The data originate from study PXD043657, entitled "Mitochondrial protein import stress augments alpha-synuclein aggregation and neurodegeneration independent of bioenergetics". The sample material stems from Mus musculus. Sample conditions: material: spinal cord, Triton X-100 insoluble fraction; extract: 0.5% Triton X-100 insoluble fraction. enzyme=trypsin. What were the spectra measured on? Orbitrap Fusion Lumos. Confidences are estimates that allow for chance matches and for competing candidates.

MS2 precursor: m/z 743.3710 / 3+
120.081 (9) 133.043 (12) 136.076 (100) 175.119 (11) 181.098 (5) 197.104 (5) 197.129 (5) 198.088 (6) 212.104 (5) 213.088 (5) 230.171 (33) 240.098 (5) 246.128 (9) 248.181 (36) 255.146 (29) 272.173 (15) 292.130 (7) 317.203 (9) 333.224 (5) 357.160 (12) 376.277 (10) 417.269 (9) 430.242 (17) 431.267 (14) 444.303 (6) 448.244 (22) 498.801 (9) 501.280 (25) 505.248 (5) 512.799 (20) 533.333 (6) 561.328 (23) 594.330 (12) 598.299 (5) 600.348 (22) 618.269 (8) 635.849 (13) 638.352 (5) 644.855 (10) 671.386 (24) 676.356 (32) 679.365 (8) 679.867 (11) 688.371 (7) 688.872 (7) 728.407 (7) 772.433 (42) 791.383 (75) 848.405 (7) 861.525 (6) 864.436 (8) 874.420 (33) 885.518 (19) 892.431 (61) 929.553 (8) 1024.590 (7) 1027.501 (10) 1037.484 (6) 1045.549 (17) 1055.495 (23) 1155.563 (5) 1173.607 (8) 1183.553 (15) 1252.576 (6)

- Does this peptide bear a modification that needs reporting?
  Yes, it is modified: a TMT 6/10/11-plex tag on the N-terminus and carbamidomethylation on C9.

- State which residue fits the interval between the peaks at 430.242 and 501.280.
  Observed 71.038, residue mass 71.037, matched to alanine (A).

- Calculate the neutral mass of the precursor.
  2227.091 Da, which is the difference m/z − 1.00728 multiplied by 3.

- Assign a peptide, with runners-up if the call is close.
  - [+229.1629]-SMIDDTYQC[+57.0215]LTAVAGTPR - 99%

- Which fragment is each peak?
  133.043 immonium C(cam); 136.076 immonium Y; 175.119 y(1); 230.171 intact tag; 255.146 y(2)-NH3; 272.173 y(2); 292.130 YQ internal; 317.203 b(1); 430.242 y(4); 448.244 b(2); 501.280 y(5); 533.333 a(3); 561.328 b(3); 600.348 y(6); 671.386 y(7); 676.356 b(4); 772.433 y(8); 791.383 b(5); 864.436 a(6); 874.420 b(6)-H2O; 885.518 y(9); 892.431 b(6); 1027.501 a(7); 1037.484 b(7)-H2O; 1045.549 y(10); 1055.495 b(7); 1155.563 a(8); 1173.607 y(11); 1183.553 b(8)

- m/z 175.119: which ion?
  The ion y(1) gives the peak at m/z 175.119; it corresponds to the last residue (R), charge 1+.

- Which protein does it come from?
  Neurochondrin (Ncdn, Q9Z0E0), residues 150 to 167.